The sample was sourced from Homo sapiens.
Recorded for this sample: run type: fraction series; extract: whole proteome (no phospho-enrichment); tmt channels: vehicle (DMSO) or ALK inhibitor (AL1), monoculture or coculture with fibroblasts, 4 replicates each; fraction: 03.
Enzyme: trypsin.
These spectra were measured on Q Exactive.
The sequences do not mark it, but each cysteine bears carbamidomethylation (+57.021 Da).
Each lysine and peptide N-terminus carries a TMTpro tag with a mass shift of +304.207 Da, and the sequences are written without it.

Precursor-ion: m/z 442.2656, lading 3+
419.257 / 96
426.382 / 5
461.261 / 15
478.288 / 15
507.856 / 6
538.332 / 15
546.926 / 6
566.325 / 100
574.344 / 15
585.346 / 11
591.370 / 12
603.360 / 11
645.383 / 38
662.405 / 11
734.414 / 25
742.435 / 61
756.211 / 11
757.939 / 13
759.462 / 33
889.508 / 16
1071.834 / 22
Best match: NFPAIFRR
Est. probability: 0.99
Other possibilities: none in contention
Molecular formula: C56[13C]7H98N16[15N]2O13 | Calculated monoisotopic mass: 1323.7736 Da | Intensity explained: 86% | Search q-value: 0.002 | Taxon: Homo sapiens | Observed mass: 1323.775 Da | Stretches of unproven order: F6-R8
Annotation: {"b1": 419.257, "y3-NH3": 461.261, "y3": 478.288, "a2": 538.332, "b2": 566.325, "y4-NH3": 574.344, "internal-PAIFR": 585.346, "y4": 591.370, "y5-NH3": 645.383, "y5": 662.405, "b4": 734.414, "y6-NH3": 742.435, "y6": 759.462, "y7-NH3": 889.508}